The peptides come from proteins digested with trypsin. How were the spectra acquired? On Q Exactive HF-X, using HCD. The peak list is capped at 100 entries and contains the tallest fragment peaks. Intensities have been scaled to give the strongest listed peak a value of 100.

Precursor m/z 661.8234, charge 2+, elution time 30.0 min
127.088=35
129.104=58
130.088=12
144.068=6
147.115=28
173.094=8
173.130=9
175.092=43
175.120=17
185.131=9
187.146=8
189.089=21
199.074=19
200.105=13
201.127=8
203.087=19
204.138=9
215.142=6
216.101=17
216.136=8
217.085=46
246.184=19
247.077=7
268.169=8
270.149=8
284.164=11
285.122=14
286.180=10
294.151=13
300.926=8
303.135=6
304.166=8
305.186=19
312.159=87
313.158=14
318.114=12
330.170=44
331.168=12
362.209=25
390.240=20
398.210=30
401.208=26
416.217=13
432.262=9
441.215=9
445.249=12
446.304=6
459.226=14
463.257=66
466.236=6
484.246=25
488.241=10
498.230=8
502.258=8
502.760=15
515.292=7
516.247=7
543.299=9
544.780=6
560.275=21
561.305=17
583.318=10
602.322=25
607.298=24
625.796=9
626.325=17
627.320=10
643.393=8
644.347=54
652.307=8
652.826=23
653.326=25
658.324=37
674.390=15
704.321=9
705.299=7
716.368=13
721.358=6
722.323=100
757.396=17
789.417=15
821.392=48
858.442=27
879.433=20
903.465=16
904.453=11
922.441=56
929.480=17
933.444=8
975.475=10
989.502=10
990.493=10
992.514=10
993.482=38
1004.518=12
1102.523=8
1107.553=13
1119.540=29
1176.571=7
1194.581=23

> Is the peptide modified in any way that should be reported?
The answer is yes: deamidation on N7 and oxidation on M11.

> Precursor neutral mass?
Subtract 1.00728 from the m/z and multiply the result by 2: 1321.632 Da.

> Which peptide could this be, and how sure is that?
DTLATVN[Deamidated]GQQM[Oxidation]K
Estimated probability: 98%

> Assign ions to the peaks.
129.104 = y1-H2O, 130.088 = y1-NH3, 147.115 = y1, 189.089 = a2, 199.074 = b2-H2O, 217.085 = b2, 268.169 = internal-TLA-H2O, 286.180 = internal-TLA, 294.151 = y2, 312.159 = b3-H2O, 330.170 = b3, 401.208 = b4, 484.246 = b5-H2O, 488.241 = y9-H2O++, 502.258 = b5, 543.299 = y5-CH4SO, 544.780 = y10-H2O++, 583.318 = b6-H2O, 607.298 = y5, 652.826 = precursor-H2O++, 653.326 = precursor-H2O++ 13C, 658.324 = y6-CH4SO, 705.299 = y6-NH3, 722.323 = y6, 757.396 = y7-CH4SO, 821.392 = y7, 858.442 = y8-CH4SO, 922.441 = y8, 929.480 = y9-CH4SO, 975.475 = y9-H2O, 993.482 = y9